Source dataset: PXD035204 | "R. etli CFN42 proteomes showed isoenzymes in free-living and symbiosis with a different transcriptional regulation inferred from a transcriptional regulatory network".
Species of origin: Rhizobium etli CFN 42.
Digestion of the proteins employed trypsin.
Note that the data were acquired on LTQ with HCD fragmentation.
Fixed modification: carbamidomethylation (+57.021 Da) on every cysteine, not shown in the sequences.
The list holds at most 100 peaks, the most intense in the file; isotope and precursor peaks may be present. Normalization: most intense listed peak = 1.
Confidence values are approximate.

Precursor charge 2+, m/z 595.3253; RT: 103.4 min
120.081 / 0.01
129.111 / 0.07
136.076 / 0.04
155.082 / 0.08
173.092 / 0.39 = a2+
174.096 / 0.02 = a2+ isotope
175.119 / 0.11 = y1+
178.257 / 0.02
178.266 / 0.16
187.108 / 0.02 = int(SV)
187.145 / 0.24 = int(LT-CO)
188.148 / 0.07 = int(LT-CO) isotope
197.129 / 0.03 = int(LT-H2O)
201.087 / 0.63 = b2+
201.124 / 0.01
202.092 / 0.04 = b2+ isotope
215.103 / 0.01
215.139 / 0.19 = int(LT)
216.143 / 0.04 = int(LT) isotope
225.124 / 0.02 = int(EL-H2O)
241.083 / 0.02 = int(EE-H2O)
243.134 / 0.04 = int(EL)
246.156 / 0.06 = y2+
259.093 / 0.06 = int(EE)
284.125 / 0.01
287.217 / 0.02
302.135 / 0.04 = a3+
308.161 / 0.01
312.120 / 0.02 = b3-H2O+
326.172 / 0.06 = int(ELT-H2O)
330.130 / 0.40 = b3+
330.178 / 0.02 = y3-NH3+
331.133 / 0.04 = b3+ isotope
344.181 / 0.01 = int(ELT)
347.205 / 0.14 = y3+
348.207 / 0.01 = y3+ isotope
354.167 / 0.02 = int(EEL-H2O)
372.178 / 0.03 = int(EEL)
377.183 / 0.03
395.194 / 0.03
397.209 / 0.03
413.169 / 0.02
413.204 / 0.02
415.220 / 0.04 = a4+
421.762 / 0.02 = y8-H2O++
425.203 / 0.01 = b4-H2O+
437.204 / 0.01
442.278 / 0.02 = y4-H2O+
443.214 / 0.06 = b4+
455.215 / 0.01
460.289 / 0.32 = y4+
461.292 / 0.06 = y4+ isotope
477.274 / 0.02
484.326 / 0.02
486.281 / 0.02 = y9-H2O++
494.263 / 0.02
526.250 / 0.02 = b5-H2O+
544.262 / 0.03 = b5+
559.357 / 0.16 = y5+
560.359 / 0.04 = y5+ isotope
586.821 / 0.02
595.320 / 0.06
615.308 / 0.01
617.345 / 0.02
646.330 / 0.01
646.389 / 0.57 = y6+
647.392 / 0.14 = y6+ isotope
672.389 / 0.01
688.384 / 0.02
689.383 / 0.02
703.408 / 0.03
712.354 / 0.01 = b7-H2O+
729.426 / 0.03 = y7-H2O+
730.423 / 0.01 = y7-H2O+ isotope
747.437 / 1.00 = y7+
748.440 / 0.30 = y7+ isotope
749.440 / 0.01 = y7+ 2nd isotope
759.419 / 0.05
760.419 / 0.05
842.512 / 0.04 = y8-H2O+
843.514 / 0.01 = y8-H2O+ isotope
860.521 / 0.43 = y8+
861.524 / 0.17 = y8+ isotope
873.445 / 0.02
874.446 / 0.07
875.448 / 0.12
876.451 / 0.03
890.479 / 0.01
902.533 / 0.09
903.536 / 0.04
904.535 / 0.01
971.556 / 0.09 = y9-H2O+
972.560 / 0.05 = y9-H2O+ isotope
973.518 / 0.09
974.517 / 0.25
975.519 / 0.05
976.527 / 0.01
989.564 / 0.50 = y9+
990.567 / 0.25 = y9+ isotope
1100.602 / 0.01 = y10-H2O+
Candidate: AEELTSVLTAR - confident
PTMs: none
Elemental formula: C50H88N14O19
Mass error: +0.9 ppm
Intensity explained: 81%
Cleavages seen: 9 of 10
Protein match: Hypothetical conserved protein (RHE_CH02340, Q2K7R6)
Stretches of unproven order: A1-E2